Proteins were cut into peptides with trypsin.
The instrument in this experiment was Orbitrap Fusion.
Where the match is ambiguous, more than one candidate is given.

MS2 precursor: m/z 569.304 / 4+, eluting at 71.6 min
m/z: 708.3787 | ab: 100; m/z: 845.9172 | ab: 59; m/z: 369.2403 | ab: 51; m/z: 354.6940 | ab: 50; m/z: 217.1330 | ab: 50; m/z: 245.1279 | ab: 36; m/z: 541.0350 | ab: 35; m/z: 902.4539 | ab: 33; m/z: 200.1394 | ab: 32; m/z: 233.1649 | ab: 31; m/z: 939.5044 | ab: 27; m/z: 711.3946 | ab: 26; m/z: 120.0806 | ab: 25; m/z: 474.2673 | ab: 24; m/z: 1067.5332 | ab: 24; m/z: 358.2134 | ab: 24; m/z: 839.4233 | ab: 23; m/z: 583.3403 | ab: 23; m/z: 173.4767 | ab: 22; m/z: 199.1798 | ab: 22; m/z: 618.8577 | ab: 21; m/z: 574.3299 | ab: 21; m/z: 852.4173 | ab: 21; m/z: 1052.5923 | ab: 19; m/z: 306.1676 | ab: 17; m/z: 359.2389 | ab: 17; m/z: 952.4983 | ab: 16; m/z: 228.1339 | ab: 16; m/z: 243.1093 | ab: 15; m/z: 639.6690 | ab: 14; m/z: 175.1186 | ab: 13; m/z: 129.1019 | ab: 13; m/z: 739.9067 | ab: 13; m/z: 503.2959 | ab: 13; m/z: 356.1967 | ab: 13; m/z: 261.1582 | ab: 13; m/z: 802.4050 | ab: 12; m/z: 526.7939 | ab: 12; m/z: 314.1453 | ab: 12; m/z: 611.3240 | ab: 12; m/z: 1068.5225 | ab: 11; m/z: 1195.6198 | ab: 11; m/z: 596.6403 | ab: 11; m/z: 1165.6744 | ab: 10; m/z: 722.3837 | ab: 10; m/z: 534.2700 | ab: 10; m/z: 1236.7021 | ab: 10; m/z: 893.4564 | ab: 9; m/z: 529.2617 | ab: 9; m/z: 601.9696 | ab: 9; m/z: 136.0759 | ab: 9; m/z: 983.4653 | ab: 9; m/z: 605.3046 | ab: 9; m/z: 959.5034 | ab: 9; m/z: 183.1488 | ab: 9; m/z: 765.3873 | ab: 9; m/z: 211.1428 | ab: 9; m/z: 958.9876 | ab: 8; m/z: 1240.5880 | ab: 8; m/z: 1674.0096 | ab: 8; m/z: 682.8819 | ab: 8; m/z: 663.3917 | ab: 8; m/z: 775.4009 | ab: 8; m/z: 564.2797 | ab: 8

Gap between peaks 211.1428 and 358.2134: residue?
The spacing comes out at 147.0706. That corresponds to phenylalanine (F), residue mass 147.0684.

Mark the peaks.
175.1186 [y1 +R] | 359.2389 [y3 +LA] | 474.2673 [y4 +D] | 611.3240 [y5 +H] | 306.1676 [y5^2+] | 708.3787 [y6 +P] | 354.6940 [y6^2+] | 839.4233 [y7 +M] | 952.4983 [y8 +L] | 1067.5332 [y9 +D] | 534.2700 [y9^2+] | 1195.6198 [y10 +K] | 802.4050 [y14^2+] | 845.9172 [y15^2+ +S] | 564.2797 [y15^3+] | 902.4539 [y16^2+ +L] | 601.9696 [y16^3+] | 958.9876 [y17^2+ +L] | 639.6690 [y17^3+] | 541.0350 [y19^4+ +PF] | 211.1428 [b2 +IP] | 358.2134 [b3 +F] | 765.3873 [y13-NH3^2+] | 893.4564 [y16-H2O^2+] | 775.4009 [b14-NH3^2+] | 183.1488 [a2] | 217.1330 [int. PF-CO] | 233.1649 [int. FL-CO] | 245.1279 [int. PF] | 261.1582 [int. FL] | 120.0806 [immonium F] | 136.0759 [immonium Y]

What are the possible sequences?
IPFLLSGTSYKDLMPHDLAR (0.99)
Likely also present: NLNQALLDLHALGSAR (3+), giving 228.1339 [b2] | 503.2959 [y5] | 574.3299 [y6] | 711.3946 [y7] | 939.5044 [y9] | 1052.5923 [y10] | 1165.6744 [y11] | 1236.7021 [y12]